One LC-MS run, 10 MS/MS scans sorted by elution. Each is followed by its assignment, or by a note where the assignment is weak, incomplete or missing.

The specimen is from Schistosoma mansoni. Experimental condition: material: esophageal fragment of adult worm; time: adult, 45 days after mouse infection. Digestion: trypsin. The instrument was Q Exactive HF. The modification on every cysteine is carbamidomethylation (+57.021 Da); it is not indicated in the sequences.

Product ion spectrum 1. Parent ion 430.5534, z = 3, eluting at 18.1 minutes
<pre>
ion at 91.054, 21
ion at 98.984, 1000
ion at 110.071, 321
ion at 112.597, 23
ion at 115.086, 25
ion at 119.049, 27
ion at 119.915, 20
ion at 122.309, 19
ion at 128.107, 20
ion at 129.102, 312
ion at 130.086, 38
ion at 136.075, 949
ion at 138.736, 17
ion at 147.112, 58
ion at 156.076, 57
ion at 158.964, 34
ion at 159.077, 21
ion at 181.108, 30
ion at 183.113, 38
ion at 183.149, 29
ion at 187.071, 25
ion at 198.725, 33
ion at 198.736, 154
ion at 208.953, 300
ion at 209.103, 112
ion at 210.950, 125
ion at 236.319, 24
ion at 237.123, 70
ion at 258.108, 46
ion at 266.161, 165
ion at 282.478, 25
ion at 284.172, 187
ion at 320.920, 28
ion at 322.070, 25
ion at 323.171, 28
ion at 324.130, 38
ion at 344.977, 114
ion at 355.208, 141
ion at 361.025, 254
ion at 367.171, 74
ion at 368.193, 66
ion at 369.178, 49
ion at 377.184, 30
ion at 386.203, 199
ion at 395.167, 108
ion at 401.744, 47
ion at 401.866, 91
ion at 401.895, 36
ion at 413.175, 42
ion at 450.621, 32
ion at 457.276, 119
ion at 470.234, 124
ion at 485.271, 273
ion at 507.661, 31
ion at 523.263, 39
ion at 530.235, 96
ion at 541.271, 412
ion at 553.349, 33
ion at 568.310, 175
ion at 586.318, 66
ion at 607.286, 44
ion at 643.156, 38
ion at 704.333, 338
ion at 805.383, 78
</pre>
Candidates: {"KAGEVTYADAHK": 0.99}
Cleavages seen: 8 of 11; Measured neutral mass: 1288.638 Da; Order taken from the database: K1-E4
What each peak is:
110.071  imm. H
129.102  y1-H2O
130.086  y1-NH3
136.075  imm. Y
147.112  y1
159.077  internal GE-CO
181.108  internal AH-CO
183.113  b2-NH3
187.071  internal GE
209.103  internal AH
258.108  internal AGE
266.161  y2-H2O
284.172  y2
324.130  internal DAH
355.208  y3
368.193  b4-H2O
369.178  b4-NH3
386.203  b4
395.167  internal ADAH
457.276  a5
470.234  y4
485.271  b5
523.263  y5-H2O
541.271  y5
568.310  b6-H2O
586.318  b6
704.333  y6
805.383  y7

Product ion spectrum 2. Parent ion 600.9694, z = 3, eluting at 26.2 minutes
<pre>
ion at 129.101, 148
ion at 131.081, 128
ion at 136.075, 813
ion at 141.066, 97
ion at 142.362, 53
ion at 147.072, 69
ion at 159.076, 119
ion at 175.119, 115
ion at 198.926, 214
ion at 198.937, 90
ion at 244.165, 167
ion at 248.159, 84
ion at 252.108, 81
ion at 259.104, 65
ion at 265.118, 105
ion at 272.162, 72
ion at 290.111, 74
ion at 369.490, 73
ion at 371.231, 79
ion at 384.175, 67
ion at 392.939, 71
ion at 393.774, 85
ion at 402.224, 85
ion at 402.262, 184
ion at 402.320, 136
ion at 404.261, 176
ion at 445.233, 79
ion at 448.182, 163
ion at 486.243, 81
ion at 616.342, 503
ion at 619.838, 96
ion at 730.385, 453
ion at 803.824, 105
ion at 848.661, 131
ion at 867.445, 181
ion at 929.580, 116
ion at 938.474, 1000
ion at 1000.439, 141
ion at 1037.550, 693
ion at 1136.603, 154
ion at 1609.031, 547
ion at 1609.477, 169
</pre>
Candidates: {"ASGNYATVVAHNPDTKR": 0.99}
Cleavages seen: 9 of 16; Measured neutral mass: 1799.886 Da; Order taken from the database: A1-S2, G3-T7, P13-D14, T15-K16
What each peak is:
131.081  a2
136.075  imm. Y
141.066  b2-H2O
159.076  b2
175.119  y1
252.108  internal HN
259.104  internal SGN
272.162  internal ATV
371.231  internal ATVV
404.261  y3
616.342  y5
730.385  y6
867.445  y7
938.474  y8
1037.550  y9
1136.603  y10

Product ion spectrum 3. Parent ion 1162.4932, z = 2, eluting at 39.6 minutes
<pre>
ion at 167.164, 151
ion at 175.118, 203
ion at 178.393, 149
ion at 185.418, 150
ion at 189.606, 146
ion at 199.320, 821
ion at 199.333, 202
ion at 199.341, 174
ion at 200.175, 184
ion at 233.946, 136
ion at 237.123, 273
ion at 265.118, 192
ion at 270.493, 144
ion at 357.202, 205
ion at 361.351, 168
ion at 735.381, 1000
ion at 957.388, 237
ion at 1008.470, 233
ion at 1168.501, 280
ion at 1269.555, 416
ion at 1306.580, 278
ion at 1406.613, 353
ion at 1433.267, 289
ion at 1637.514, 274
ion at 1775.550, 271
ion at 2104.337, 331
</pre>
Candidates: {"TYFSCTSAHTCTGDGTAMVTR": 0.90}
Cleavages seen: 7 of 20; Measured neutral mass: 2322.972 Da; Order taken from the database: T1-Y2, F3-A8, T12-D14, G15-T20
What each peak is:
175.118  y1
237.123  a2
265.118  b2
735.381  y7
1008.470  y10
1168.501  y11
1269.555  y12
1406.613  y13

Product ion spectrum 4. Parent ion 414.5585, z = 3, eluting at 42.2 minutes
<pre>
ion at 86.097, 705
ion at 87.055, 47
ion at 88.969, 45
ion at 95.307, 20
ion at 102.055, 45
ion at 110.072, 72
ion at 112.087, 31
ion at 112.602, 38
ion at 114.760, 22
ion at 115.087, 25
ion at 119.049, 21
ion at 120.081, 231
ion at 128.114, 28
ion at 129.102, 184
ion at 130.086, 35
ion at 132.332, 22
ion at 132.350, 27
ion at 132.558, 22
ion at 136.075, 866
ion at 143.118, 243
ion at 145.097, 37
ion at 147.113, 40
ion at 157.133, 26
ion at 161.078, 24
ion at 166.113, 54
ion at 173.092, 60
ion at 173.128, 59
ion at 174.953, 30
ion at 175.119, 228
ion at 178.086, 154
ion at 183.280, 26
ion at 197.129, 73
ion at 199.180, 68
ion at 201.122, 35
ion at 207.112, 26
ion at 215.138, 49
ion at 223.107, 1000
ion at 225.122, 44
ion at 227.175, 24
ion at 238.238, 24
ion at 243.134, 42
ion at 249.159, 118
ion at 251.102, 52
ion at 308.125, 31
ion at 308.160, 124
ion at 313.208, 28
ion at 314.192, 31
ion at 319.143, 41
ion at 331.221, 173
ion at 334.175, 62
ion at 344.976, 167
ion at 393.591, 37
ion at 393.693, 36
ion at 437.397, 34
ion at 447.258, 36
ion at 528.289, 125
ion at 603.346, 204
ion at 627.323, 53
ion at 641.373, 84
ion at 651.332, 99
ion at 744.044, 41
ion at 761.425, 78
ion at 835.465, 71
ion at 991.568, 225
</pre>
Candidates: {"SYGIYIVDRR": 0.90}
Cleavages seen: 4 of 9; Measured neutral mass: 1240.654 Da; Order taken from the database: S1-Y2, I4-D8
What each peak is:
86.097  imm. L/I
112.087  imm. R-NH3
136.075  imm. Y
166.113  y2^2
175.119  y1
223.107  a2
251.102  b2
308.125  b3
313.208  y2-H2O
314.192  y2-NH3
331.221  y2
334.175  internal YGI
447.258  internal GIYI
528.289  y4-NH3
641.373  y5-NH3
991.568  y8

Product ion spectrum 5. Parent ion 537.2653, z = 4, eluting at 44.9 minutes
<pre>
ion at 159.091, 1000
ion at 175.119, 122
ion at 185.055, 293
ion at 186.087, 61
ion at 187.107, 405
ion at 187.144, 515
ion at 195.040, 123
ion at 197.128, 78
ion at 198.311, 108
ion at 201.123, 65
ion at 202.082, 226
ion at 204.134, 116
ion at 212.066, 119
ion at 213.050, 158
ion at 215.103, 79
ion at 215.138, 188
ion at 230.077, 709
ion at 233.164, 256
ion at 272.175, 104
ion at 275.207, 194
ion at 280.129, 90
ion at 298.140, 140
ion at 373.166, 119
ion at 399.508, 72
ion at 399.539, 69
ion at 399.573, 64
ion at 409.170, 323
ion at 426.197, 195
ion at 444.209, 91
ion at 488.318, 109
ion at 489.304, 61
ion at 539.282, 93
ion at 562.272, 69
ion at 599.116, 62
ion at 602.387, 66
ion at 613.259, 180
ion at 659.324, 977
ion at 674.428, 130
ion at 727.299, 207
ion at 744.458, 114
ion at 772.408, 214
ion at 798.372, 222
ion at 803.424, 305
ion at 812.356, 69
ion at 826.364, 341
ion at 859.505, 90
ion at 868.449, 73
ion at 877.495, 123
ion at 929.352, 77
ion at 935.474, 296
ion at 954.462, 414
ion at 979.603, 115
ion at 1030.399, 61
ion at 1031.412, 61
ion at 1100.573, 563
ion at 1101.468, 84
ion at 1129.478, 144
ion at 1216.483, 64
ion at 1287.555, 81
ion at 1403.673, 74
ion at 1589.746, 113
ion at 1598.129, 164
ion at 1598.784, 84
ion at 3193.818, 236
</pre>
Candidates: {"DNLTLWTSDPERDDNVKK": 0.90}
Cleavages seen: 7 of 17; Measured neutral mass: 2145.032 Da; Order taken from the database: D1-N2, L3-T4, T7-D9, P10-D14, N15-V16
What each peak is:
159.091  imm. W
202.082  a2
212.066  b2-H2O
213.050  b2-NH3
230.077  b2
275.207  y2
426.197  b4-H2O
444.209  b4
488.318  y4
539.282  b5-H2O
613.259  internal PERDD
727.299  internal PERDDN
1100.573  y9
1403.673  y12
1589.746  y13
Another precursor seems to contribute: LFSNSQYLPSHYR [z=3] - y1 175.119, y4 562.272, y5 659.324, y6 772.408, y7 935.474

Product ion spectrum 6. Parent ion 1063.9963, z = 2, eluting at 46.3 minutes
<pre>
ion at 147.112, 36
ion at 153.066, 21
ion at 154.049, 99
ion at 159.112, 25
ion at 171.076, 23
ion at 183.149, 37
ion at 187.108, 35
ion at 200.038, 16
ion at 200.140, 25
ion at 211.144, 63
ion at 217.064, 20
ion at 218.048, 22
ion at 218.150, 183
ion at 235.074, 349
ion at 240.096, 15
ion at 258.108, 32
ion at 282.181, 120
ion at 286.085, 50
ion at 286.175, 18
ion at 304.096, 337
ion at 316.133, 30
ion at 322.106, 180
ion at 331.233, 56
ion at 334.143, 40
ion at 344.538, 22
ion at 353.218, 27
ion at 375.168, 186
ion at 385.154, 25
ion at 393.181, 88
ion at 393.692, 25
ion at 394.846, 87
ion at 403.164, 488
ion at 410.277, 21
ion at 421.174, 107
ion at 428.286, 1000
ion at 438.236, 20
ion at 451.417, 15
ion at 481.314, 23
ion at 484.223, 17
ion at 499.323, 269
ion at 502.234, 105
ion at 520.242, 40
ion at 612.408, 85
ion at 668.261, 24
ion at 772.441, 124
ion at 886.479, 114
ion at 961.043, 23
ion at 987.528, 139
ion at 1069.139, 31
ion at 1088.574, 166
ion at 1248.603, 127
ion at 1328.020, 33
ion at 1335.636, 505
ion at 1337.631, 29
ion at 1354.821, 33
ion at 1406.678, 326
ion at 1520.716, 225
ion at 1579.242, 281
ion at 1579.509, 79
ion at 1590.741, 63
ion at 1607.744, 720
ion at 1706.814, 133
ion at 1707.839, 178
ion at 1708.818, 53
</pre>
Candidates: {"SM[Oxidation]SVVSNASCTTNCLAPLAK": 0.99}
Cleavages seen: 18 of 19; Measured neutral mass: 2125.978 Da; Order taken from the database: S1-M2
What each peak is:
147.112  y1
159.112  internal SV-CO
171.076  b2-CH4SO
183.149  internal PL-CO
187.108  internal SV
200.140  y2-H2O
211.144  internal PL
217.064  b2-H2O
218.150  y2
235.074  b2
258.108  b3-CH4SO
282.181  internal LAP
286.175  internal SVV
304.096  b3-H2O
316.133  internal M[Oxidation]SV-H2O
322.106  b3
331.233  y3
334.143  internal M[Oxidation]SV
353.218  internal APLA
393.181  a4
403.164  b4-H2O
410.277  y4-H2O
421.174  b4
428.286  y4
499.323  y5
502.234  b5-H2O
520.242  b5
612.408  y6
772.441  y7
886.479  y8
987.528  y9
1088.574  y10
1248.603  y11
1335.636  y12
1406.678  y13
1520.716  y14
1607.744  y15
1706.814  y16

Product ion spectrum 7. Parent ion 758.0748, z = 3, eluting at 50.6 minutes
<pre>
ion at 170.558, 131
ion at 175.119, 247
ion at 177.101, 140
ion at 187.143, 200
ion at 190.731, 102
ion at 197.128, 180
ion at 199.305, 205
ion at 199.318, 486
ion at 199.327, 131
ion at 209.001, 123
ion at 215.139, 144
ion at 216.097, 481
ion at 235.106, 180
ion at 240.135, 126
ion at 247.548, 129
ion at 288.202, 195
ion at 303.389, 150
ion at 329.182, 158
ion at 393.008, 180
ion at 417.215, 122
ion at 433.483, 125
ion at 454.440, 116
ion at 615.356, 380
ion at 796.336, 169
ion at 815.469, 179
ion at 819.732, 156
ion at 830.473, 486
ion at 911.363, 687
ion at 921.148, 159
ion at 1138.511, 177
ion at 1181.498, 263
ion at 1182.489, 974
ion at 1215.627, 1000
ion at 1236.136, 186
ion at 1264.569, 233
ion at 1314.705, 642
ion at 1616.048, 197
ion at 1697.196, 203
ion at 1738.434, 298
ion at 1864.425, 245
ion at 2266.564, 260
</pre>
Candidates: {"LTSSTNIQIVGDDLTVTNPKR": 0.90}
Cleavages seen: 6 of 20; Measured neutral mass: 2271.203 Da; Order taken from the database: L1-T2, S3-I9, G11-L14, T15-V16, T17-K20
What each peak is:
175.119  y1
187.143  a2
197.128  b2-H2O
215.139  b2
329.182  internal TNI
615.356  y5
815.469  y7
1215.627  y11
1314.705  y12

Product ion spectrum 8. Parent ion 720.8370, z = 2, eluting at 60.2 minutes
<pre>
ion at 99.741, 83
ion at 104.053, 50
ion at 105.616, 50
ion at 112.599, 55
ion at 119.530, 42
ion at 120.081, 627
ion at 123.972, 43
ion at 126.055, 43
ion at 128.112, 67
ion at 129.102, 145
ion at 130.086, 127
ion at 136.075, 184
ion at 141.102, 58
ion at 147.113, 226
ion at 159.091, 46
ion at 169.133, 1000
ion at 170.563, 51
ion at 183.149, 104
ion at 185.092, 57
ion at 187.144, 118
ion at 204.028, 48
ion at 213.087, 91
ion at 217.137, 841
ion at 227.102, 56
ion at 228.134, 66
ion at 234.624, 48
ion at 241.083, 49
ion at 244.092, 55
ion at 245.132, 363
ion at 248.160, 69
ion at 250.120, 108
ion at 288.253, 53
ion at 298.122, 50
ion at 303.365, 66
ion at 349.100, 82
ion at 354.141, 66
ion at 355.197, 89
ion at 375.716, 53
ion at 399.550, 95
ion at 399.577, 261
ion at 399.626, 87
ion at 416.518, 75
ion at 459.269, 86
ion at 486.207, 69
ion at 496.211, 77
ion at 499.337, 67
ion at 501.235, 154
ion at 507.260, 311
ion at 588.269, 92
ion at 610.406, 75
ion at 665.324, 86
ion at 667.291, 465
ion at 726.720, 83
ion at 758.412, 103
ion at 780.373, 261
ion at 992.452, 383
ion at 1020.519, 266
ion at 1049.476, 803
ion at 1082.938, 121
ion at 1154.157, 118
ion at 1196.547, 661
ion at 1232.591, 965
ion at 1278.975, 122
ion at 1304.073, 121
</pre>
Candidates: {"IMFGPDICGMATK": 0.99}
Cleavages seen: 8 of 12; Measured neutral mass: 1439.659 Da; Order taken from the database: I1-M2, P5-D6, G9-A11
What each peak is:
104.053  imm. M
120.081  imm. F
129.102  y1-H2O
130.086  y1-NH3
147.113  y1
185.092  internal PD-CO
213.087  internal PD
217.137  a2
245.132  b2
248.160  y2
349.100  internal CGM
507.260  y5
667.291  y6
780.373  y7
992.452  y9
1049.476  y10
1196.547  y11

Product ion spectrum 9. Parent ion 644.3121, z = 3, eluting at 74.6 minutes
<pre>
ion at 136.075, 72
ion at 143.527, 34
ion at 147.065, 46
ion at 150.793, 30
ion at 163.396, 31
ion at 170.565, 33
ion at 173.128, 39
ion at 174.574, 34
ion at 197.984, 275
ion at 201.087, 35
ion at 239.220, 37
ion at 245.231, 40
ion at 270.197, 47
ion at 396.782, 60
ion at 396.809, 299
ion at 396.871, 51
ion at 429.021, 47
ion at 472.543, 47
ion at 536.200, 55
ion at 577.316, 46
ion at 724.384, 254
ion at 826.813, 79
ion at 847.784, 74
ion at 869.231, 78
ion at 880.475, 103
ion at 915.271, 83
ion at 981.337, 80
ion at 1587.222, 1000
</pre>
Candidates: {"DGAEYVVESTGVFTTIDK": 0.60}
Measured neutral mass: 1929.914 Da
What each peak is:
136.075  imm. Y
536.200  b5
577.316  y5
724.384  y6
880.475  y8

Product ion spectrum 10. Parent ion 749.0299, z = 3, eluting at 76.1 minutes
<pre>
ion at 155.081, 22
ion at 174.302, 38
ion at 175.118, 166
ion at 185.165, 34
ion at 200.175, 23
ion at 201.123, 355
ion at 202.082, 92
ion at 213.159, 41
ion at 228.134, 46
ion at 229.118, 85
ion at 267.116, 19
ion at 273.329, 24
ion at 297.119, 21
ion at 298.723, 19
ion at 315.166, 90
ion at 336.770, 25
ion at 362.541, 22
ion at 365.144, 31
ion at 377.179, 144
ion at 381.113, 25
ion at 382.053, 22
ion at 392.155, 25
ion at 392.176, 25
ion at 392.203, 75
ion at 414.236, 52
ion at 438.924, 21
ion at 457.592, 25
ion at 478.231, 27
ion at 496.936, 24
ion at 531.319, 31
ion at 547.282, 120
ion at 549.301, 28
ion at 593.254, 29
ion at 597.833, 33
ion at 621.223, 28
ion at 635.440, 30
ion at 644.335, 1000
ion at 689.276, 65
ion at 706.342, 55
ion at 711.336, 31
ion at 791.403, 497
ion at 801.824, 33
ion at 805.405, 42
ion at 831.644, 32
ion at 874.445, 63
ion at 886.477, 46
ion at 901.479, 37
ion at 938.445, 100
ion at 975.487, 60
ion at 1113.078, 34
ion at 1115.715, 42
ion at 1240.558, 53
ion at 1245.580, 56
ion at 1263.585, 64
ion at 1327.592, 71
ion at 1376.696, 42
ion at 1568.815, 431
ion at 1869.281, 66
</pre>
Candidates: {"DLYSNIVLSGGSTM[Oxidation]FPGISDR": 0.99}
Cleavages seen: 12 of 20; Measured neutral mass: 2244.068 Da; Order taken from the database: D1-L2, Y3-N5, G10-T13, G17-I18, S19-D20
What each peak is:
155.081  internal PG
175.118  y1
185.165  internal IV-CO
201.123  a2
202.082  internal SN
213.159  internal IV
228.134  internal NI
229.118  b2
315.166  internal SNI
365.144  internal YSN
377.179  y3
414.236  internal SNIV
478.231  internal LYSN
547.282  y5
593.254  b5
644.335  y6
706.342  b6
791.403  y7
805.405  b7
874.445  y8-CH4SO
938.445  y8
975.487  y9-CH4SO
1240.558  y12
1263.585  y13-CH4SO
1327.592  y13